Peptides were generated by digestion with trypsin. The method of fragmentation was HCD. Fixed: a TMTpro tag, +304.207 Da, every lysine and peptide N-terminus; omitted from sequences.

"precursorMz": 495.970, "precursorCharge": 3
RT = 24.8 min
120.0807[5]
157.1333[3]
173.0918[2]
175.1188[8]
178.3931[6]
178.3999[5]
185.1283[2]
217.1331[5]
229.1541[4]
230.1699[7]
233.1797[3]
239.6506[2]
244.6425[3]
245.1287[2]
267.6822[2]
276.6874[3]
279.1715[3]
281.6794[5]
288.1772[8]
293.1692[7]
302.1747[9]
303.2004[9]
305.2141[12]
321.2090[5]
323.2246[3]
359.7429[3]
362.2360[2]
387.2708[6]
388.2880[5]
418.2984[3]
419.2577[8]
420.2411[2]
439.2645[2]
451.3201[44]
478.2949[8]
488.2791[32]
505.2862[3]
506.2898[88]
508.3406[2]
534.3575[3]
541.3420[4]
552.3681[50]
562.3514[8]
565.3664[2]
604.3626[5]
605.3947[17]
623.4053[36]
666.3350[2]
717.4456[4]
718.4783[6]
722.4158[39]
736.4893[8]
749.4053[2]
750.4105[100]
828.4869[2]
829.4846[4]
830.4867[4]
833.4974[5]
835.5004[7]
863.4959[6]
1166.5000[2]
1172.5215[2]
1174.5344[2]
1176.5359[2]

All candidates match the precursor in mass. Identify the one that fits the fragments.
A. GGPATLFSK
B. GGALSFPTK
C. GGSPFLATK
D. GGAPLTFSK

The answer is C. b and y ions matched: 3 for A, 5 for B, 10 for C and 3 for D.

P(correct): 0.99
Assigned peaks:
451.3201 → y1
552.3681 → y2
276.6874 → y2++
623.4053 → y3
736.4893 → y4
362.2360 → b1
419.2577 → b2
506.2898 → b3
750.4105 → b5
863.4959 → b6
534.3575 → y2-H2O
267.6822 → y2-H2O++
605.3947 → y3-H2O
303.2004 → y3-H2O++
718.4783 → y4-H2O
359.7429 → y4-H2O++
488.2791 → b3-H2O
478.2949 → a3
722.4158 → a5
835.5004 → a6
157.1333 → internal-LA-CO
173.0918 → internal-AT
185.1283 → internal-LA
217.1331 → internal-PF-CO
245.1287 → internal-PF
120.0807 → imm. F
305.2141 → cleaved tag